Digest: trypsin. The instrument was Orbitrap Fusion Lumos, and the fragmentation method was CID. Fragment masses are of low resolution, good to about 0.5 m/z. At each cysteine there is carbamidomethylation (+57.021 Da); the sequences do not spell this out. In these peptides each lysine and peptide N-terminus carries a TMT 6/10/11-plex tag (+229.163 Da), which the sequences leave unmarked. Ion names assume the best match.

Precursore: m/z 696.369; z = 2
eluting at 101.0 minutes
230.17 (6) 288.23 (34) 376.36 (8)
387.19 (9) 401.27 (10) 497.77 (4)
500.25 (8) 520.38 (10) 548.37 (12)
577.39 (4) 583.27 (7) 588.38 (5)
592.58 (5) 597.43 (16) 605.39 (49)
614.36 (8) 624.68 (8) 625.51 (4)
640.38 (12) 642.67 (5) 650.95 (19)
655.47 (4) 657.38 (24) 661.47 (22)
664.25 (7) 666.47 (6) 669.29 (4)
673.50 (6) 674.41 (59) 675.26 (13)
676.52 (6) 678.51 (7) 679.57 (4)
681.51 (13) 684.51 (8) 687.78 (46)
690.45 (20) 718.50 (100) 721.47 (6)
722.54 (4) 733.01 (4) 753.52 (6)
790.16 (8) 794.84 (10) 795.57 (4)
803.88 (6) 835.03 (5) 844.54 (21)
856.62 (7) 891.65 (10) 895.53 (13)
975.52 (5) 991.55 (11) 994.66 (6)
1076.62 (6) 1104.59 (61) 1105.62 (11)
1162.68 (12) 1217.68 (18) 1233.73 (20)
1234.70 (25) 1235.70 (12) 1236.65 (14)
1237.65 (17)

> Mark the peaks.
288.23: y2; 401.27: b2; 520.38: a3; 548.37: b3; 588.38: b4-NH3; 605.39: b4; 657.38: y5-NH3; 674.41: y5; 675.26: y5 iso1; 687.78: precursor-H2O++; 690.45: a5; 718.50: b5; 844.54: y7; 975.52: b7; 991.55: y8; 1076.62: a8; 1104.59: b8; 1105.62: y9; 1217.68: b9

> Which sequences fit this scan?
GNFGIPCELR
Certainty: 0.99

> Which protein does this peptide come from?
Bifunctional phosphoribosylaminoimidazole carboxylase/phosphoribosylaminoimidazole succinocarboxamide synthetase (PAICS, P22234), residues 289 to 298.

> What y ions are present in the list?
y2, y5, y7, y8 and y9.

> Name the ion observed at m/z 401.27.
m/z 401.27 corresponds to b2, i.e. the first 2 residues (GN), charge 1+.